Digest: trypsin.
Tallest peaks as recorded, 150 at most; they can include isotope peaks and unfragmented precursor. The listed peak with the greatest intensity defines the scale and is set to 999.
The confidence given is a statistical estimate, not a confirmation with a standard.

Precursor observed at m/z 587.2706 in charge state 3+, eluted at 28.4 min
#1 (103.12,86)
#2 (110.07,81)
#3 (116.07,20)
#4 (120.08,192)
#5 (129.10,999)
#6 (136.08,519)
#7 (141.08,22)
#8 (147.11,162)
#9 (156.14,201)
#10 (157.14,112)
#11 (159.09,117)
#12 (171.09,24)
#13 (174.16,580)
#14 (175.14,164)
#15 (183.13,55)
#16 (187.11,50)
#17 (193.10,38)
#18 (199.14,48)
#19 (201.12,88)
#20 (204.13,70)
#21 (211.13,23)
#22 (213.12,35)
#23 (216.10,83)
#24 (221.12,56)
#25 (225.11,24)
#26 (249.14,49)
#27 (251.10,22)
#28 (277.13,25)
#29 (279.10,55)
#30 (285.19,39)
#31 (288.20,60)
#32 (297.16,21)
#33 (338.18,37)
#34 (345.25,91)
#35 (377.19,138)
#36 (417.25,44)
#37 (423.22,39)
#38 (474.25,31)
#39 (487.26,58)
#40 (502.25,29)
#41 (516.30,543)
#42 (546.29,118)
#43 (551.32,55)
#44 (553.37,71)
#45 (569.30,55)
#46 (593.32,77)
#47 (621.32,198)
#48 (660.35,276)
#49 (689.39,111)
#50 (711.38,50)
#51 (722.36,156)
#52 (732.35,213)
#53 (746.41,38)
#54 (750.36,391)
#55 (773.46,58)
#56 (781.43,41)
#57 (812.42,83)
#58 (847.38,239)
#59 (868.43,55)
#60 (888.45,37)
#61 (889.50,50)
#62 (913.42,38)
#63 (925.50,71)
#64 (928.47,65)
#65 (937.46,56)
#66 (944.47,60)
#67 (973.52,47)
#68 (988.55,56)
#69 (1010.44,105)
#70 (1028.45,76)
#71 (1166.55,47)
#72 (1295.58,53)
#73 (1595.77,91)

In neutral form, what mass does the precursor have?
The neutral mass is 1758.790 Da, from (m/z − 1.00728) × 3.

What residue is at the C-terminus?
It is arginine (R).

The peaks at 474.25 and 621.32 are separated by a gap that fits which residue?
Difference 147.07, in line with phenylalanine (F) (residue mass 147.07).

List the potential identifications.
{"RYGPFEYDADEELR": 0.99}

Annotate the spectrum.
120.08	immonium F
136.08	immonium Y
288.20	y2
377.19	b3
417.25	y3
474.25	b4
546.29	y4
593.32	a5
621.32	b5
722.36	a6
732.35	y6
750.36	b6
847.38	y7
913.42	b7
1010.44	y8
1028.45	b8

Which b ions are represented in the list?
b3, b4, b5, b6, b7 and b8.

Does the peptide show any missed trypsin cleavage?
Yes; the enzyme missed 1, after R1.

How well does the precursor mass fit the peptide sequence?
Expected m/z 587.2689; deviation +2.9 ppm.